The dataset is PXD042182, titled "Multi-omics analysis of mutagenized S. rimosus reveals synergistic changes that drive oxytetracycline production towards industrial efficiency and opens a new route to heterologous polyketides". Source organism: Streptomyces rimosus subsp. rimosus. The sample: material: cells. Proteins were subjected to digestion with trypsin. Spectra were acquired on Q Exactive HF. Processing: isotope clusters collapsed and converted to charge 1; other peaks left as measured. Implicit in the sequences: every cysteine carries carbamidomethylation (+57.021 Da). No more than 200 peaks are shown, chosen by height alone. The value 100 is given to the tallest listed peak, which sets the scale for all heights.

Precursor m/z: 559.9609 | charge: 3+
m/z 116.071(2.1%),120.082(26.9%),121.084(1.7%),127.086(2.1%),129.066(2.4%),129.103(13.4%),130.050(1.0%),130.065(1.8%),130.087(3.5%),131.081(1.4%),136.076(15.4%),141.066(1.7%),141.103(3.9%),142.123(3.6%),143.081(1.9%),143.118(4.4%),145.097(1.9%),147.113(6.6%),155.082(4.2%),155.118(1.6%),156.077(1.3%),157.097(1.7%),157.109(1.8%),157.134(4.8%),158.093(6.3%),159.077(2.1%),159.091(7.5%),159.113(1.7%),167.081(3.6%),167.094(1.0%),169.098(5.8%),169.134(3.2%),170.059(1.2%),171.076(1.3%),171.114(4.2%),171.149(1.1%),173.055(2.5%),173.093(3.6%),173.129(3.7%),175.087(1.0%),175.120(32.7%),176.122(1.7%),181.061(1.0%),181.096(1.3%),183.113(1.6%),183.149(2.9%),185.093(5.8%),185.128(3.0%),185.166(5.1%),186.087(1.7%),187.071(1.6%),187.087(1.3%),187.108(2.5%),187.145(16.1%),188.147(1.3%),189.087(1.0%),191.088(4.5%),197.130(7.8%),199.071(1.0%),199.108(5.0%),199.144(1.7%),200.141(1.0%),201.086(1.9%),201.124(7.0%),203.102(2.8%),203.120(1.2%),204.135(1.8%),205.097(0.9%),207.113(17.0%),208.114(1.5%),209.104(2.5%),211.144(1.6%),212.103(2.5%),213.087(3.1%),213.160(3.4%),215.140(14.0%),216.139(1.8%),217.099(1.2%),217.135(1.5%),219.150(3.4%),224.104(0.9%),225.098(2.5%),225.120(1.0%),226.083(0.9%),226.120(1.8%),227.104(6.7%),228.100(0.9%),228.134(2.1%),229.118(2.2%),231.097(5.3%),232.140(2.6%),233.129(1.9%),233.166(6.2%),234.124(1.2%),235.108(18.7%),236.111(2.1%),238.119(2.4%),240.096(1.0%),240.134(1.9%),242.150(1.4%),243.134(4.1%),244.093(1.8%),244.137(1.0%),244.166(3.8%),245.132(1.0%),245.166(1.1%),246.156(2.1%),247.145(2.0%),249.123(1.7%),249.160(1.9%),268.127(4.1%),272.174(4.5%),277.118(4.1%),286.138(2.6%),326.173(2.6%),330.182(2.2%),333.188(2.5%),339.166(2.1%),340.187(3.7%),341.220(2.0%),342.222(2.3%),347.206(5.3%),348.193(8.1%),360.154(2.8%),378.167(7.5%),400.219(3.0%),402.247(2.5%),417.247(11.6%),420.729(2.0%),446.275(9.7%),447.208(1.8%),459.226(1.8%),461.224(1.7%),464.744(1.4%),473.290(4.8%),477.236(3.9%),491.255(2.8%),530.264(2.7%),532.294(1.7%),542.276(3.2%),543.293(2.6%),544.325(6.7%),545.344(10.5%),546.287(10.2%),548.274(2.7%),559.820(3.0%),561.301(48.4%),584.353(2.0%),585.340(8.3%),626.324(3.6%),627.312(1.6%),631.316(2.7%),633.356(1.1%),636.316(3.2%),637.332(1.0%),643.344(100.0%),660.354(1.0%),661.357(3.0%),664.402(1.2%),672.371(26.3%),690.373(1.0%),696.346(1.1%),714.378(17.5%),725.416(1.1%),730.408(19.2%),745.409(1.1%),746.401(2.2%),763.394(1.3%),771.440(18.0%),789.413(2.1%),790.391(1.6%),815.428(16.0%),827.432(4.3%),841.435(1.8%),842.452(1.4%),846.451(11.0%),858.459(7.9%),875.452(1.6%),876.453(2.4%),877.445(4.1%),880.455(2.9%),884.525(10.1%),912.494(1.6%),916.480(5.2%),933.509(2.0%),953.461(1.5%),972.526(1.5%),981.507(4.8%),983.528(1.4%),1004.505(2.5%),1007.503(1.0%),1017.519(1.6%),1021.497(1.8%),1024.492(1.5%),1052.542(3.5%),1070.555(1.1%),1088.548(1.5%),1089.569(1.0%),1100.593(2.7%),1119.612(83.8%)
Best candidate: ITEFVATTTAPELER [99%]
Monoisotopic mass: 1676.8621 Da; Precursor error: -0.7 ppm; Explained intensity: 30%; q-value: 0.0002; Source protein: YciI-like protein (SRIMR7_06095, A0ABY3YWJ1); Location: 81-95; Protein's organism: Streptomyces rimosus; Precursor neutral mass: 1676.861 Da; Order not shown by the fragments: I1-T2, E3-F4, V5-A6, L13-E14
Peak identities: 120.082 imm. F, 121.084 imm. F 13C, 157.109 y1-H2O, 158.093 y1-NH3, 175.120 y1, 176.122 y1 13C, 187.145 a2, 188.147 a2 13C, 197.130 b2-H2O, 215.140 b2, 326.173 b3-H2O, 340.187 internal PEL, 360.154 internal TEF-H2O, 378.167 internal TEF, 400.219 y3-NH3, 417.247 y3, 477.236 internal TEFV, 491.255 b4, 546.287 y4, 643.344 y5, 661.357 b6, 714.378 y6, 815.428 y7, 916.480 y8, 1017.519 y9, 1070.555 y10-H2O